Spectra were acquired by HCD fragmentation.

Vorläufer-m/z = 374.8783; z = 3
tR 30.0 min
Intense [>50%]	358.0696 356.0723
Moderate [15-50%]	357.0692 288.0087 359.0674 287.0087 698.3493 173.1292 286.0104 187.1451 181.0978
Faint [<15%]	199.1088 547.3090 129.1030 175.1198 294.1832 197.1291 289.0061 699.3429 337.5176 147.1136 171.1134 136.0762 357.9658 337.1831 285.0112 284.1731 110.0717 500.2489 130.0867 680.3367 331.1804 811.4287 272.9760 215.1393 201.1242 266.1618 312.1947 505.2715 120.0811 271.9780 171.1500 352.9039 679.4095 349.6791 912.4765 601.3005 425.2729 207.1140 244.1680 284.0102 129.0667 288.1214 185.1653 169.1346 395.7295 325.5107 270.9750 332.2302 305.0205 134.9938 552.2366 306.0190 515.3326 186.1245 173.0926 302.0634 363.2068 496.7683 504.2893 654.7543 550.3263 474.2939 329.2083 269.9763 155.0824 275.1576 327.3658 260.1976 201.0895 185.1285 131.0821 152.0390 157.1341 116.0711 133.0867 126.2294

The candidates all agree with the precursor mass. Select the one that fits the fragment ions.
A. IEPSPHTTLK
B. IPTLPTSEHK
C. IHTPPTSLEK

Pick B, IPTLPTSEHK.

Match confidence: 0.99
Matched peaks:
ion	m/z
imm(H)	110.0717
y1-H2O+	129.1030
y1-NH3+	130.0867
y1+	147.1136
y3++	207.1140
y2-H2O+	266.1618
y2+	284.1731
b3-H2O+	294.1832
b3+	312.1947
y9+++	337.1831
y9+++ M+1	337.5176
y6++	349.6791
b4+	425.2729
y4+	500.2489
y9++	505.2715
y5+	601.3005
y6-H2O+	680.3367
y6+	698.3493
y7+	811.4287
y8+	912.4765